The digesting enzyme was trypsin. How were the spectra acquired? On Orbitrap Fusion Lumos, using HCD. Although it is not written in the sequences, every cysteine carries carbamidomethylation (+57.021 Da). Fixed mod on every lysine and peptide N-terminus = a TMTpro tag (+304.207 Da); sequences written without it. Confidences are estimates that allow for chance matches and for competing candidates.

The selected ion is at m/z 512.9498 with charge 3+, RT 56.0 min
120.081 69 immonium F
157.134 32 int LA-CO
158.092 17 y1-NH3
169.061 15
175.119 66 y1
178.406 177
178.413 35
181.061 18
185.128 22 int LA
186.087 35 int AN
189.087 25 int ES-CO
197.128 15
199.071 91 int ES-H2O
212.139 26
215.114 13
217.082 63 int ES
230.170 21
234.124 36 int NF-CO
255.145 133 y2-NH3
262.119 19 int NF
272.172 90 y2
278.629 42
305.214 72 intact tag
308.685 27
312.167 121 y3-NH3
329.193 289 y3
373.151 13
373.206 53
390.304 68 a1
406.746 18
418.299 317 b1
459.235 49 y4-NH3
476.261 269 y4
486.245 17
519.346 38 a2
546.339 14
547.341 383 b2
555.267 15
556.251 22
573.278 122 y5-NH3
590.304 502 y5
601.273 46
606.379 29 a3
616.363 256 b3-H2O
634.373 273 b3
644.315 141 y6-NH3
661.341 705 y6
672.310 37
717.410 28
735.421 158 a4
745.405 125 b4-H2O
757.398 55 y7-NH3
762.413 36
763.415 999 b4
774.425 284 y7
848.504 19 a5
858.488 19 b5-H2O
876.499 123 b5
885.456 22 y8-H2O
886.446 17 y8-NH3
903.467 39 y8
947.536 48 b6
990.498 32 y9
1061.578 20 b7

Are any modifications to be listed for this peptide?
No, none to report.

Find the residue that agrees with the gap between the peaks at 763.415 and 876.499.
Observed 113.084, residue mass 113.084, matched to leucine or isoleucine (L/I).

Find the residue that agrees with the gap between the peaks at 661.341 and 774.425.
Spacing 113.084 -> leucine or isoleucine (L/I), residue mass 113.084.

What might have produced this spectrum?
LESELANFGPR
Est. probability: 99%

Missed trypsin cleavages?
None present.

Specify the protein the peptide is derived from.
Structural maintenance of chromosomes protein 1A (SMC1A, Q14683), residues 737 to 747.